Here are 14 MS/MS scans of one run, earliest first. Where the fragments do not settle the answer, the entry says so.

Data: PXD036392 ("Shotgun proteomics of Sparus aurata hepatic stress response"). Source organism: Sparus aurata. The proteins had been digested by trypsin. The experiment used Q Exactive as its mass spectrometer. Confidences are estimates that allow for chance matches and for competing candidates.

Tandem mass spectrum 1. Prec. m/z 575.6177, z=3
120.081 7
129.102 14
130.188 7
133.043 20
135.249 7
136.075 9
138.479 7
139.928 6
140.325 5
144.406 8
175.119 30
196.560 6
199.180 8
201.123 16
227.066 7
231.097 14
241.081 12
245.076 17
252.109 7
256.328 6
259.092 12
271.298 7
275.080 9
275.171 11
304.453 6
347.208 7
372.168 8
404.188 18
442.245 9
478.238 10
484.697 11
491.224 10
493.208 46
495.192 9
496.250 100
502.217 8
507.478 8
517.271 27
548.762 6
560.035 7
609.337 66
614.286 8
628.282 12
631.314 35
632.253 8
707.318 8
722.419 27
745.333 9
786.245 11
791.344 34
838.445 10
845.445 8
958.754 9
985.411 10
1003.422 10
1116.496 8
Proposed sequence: EEIHHNQDLIGTYR
Conf.: fairly high, 90%
Modifications: none
Formula: C74H113N23O25
Cleavages seen: 5 of 13
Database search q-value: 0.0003
Observed mass: 1723.831 Da
Annotation: 496.250 is y4; 609.337 is y5; 493.208 is b8-H2O 2+; 175.119 is y1; 722.419 is y6; 231.097 is a2; 241.081 is b2-H2O; 259.092 is b2; 628.282 is b5-H2O; 478.238 is y4-H2O; 491.224 is b4-H2O; 985.411 is b8-H2O; 1003.422 is b8; 136.075 is imm. Y; 495.192 is int. HNQD; 502.217 is b8 2+; 1116.496 is b9; 252.109 is int. HN

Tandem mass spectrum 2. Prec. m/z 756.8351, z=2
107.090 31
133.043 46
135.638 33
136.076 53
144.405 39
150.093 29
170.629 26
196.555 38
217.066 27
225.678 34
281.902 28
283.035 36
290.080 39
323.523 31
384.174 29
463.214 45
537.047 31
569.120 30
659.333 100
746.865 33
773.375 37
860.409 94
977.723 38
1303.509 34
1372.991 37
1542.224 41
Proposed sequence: YSC[Carbamidomethyl]EISNPVSNDK
Conf.: fairly high, 90%
Modifications: carbamidomethylation on C3
Formula: C62H97N17O25S
Cleavages seen: 4 of 12
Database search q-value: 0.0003
Observed mass: 1511.656 Da
Annotation: 659.333 is y6; 860.409 is y8; 136.076 is imm. Y; 133.043 is imm. C(cam); 463.214 is y4; 773.375 is y7

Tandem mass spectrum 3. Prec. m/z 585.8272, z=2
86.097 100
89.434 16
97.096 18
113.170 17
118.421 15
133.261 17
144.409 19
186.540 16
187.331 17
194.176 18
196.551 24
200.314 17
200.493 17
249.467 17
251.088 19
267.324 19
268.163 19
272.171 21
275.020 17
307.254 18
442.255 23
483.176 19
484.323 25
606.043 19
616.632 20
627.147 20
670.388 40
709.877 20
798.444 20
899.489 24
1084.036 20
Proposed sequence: ASLTQGEVLPR
Conf.: fairly high, 90%
Modifications: none
Formula: C50H87N15O17
Cleavages seen: 4 of 10
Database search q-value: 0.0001
Observed mass: 1169.640 Da
Annotation: 86.097 is imm. L/I; 670.388 is y6; 484.323 is y4; 899.489 is b9; 272.171 is y2; 798.444 is y7

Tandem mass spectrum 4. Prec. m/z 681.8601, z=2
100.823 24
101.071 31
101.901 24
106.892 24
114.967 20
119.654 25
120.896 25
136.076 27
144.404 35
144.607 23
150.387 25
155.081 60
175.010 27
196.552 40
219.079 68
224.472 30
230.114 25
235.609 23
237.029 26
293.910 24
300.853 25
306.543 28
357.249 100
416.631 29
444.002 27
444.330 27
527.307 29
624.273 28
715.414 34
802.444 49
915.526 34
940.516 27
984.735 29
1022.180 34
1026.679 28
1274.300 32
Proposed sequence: M[Oxidation]ATQLSGAVMPIK
Conf.: fairly high, 90%
Modifications: oxidation on M1
Formula: C58H103N15O18S2
Cleavages seen: 5 of 12
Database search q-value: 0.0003
Observed mass: 1361.706 Da
Annotation: 357.249 is y3; 219.079 is b2; 155.081 is b2-CH4SO; 802.444 is y8; 715.414 is y7; 915.526 is y9; 101.071 is imm. Q

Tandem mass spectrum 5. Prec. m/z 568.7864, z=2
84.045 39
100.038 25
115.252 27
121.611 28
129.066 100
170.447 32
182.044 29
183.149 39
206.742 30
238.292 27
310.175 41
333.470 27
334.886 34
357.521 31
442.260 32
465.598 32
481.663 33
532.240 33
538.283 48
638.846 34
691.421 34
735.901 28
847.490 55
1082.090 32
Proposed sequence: EC[Carbamidomethyl]PIVLDYK
Conf.: fairly high, 90%
Modifications: carbamidomethylation on C2
Formula: C51H81N11O16S
Cleavages seen: 3 of 8
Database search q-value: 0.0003
Observed mass: 1135.558 Da
Annotation: 847.490 is y7; 538.283 is y4; 310.175 is y2; 84.045 is imm. E-H2O

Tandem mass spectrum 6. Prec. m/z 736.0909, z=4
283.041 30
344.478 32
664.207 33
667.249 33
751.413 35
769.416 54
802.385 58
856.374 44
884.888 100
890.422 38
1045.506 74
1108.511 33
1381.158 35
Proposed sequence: TGGKPVAASMC[Carbamidomethyl]IGPEGDMHGVSPAEC[Carbamidomethyl]AVR
Conf.: low, 60%
Observed mass: 2940.334 Da
Annotation: 884.888 is y17 2+; 1045.506 is y10; 802.385 is y7; 769.416 is b9; 856.374 is y16 2+; 751.413 is b9-H2O; 667.249 is int. PEGDMH

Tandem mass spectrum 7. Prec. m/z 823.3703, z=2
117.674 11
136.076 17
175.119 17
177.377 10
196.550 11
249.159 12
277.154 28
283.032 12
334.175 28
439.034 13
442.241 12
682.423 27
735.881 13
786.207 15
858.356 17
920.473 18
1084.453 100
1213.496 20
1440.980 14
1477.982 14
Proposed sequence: IYGVEPEGAC[Carbamidomethyl]TMYR
Conf.: fairly high, 90%
Modifications: carbamidomethylation on C10
Formula: C71H108N18O23S2
Cleavages seen: 6 of 13
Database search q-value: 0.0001
Observed mass: 1644.726 Da
Annotation: 1084.453 is y9; 277.154 is b2; 334.175 is b3; 1213.496 is y10; 136.076 is imm. Y; 175.119 is y1; 858.356 is y7; 249.159 is a2

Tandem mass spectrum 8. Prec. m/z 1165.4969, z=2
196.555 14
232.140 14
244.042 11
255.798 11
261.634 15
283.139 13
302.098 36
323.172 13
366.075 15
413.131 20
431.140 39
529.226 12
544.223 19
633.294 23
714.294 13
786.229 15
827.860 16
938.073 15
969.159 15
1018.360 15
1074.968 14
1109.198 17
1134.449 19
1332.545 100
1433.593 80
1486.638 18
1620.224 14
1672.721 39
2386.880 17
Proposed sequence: [Acetyl]-SADDLNPAATPTPC[Carbamidomethyl]EDTQGDGR
Conf.: fairly high, 90%
Modifications: acetylation on the N-terminus and carbamidomethylation on C14
Formula: C92H144N28O41S
Cleavages seen: 8 of 21
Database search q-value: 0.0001
Observed mass: 2328.979 Da
Annotation: 1332.545 is y12; 1433.593 is y13; 431.140 is b4; 1672.721 is y16; 302.098 is int. ADD; 633.294 is y6; 413.131 is b4-H2O; 544.223 is b5; 1134.449 is y10; 827.860 is y16-H2O 2+; 232.140 is y2; 283.139 is int. NPA

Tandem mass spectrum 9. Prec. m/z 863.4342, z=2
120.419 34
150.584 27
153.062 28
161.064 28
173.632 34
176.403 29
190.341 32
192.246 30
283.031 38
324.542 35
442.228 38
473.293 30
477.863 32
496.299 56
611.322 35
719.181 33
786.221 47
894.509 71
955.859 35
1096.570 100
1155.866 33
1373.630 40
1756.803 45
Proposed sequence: IC[Carbamidomethyl]DQISDAVLDAHLR
Conf.: fairly high, 90%
Modifications: carbamidomethylation on C2
Formula: C72H120N22O25S
Cleavages seen: 4 of 14
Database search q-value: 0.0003
Observed mass: 1724.854 Da
Annotation: 1096.570 is y10; 894.509 is y8; 496.299 is y4; 611.322 is y5

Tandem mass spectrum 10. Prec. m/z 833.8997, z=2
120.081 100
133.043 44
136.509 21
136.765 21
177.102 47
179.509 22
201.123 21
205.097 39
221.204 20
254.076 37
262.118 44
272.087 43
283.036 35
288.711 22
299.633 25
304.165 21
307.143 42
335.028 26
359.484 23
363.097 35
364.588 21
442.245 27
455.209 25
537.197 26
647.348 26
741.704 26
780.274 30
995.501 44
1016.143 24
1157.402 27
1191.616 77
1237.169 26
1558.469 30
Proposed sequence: DSC[Carbamidomethyl]LPVYNAVMAAGAK
Conf.: fairly high, 90%
Modifications: carbamidomethylation on C3
Formula: C71H115N19O23S2
Cleavages seen: 4 of 15
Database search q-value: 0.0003
Observed mass: 1665.785 Da
Annotation: 1191.616 is y12; 133.043 is imm. C(cam); 995.501 is y10; 363.097 is b3; 647.348 is y7; 201.123 is y2-NH3

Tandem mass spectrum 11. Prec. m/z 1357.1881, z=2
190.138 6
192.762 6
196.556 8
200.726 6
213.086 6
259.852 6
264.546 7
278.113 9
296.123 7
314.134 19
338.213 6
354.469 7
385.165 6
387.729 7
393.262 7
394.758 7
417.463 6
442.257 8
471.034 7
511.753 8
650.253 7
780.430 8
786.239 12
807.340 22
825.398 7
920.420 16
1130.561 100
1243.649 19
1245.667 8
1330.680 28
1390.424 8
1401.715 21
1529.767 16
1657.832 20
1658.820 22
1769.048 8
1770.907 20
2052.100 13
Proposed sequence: YNAPDTPALLQQASLPLLTNEQC[Carbamidomethyl]R
Conf.: fairly high, 90%
Modifications: carbamidomethylation on C23
Formula: C117H189N33O39S
Cleavages seen: 11 of 23
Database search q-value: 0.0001
Observed mass: 2712.362 Da
Annotation: 1130.561 is y9; 1330.680 is y11; 807.340 is y6; 1401.715 is y12; 1657.832 is y14; 1770.907 is y15; 314.134 is int. PDT; 1243.649 is y10; 920.420 is y7; 1529.767 is y13; 2052.100 is y18; 278.113 is b2; 296.123 is int. PDT-H2O; 213.086 is int. PD

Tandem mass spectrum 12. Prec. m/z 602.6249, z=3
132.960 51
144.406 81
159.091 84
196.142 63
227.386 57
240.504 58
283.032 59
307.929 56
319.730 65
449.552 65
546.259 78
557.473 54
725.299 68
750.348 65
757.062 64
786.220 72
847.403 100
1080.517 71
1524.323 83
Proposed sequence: DPATGAFLWPGFGENAR
Conf.: low, 60%
Observed mass: 1804.853 Da
Annotation: 847.403 is y8; 159.091 is imm. W; 546.259 is y5; 750.348 is y7

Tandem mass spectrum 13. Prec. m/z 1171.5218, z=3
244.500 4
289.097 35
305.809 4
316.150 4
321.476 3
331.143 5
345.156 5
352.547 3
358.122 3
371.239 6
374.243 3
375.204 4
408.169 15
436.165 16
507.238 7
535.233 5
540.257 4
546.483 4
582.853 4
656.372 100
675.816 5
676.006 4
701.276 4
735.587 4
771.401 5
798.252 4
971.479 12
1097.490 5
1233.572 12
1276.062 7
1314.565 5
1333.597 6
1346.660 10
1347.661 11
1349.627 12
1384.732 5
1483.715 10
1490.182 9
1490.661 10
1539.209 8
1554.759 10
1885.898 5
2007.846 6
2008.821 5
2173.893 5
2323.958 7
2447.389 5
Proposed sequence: C[Carbamidomethyl]AGFVSDLLC[Carbamidomethyl]QEC[Carbamidomethyl]SPYAAHLFDAEDPSTPVR
Conf.: fairly high, 90%
Modifications: carbamidomethylation on C1, carbamidomethylation on C10 and carbamidomethylation on C13
Formula: C151H226N40O51S3
Cleavages seen: 12 of 30
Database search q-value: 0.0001
Observed mass: 3511.544 Da
Annotation: 656.372 is y6; 289.097 is b3; 436.165 is b4; 408.169 is a4; 971.479 is y9; 1233.572 is y11; 1347.661 is y12 M+1; 1483.715 is y13; 1346.660 is y12; 1554.759 is y14; 1539.209 is y27 2+; 507.238 is a5; 371.239 is y3; 1885.898 is y17; 771.401 is y7; 535.233 is b5; 375.204 is int. AGFV; 540.257 is int. PYAAH; 316.150 is int. SDL

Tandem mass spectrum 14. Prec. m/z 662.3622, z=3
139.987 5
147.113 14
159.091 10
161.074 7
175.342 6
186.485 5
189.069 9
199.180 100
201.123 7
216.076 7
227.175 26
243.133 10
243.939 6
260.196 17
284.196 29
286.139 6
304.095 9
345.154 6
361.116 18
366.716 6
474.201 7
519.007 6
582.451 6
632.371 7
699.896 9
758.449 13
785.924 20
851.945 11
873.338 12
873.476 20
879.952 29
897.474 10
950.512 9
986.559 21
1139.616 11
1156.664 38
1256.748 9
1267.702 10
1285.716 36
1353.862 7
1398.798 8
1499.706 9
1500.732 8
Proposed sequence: LLGMGDIEGLIDRVNELK
Conf.: high, 99%
Modifications: none
Formula: C86H149N23O28S
Cleavages seen: 11 of 17
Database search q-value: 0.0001
Observed mass: 1984.065 Da
Annotation: 199.180 is a2; 1156.664 is y10; 1285.716 is y11; 284.196 is b3; 879.952 is y16 2+; 227.175 is b2; 986.559 is y8; 873.476 is y7; 785.924 is y14 2+; 361.116 is int. GMGD; 260.196 is y2; 147.113 is y1; 758.449 is y6; 243.133 is int. IE; 1267.702 is y11-H2O; 304.095 is int. MGD; 699.896 is y12 2+; 189.069 is int. GM; 1398.798 is y12; 161.074 is int. GM-CO; 286.139 is int. GDI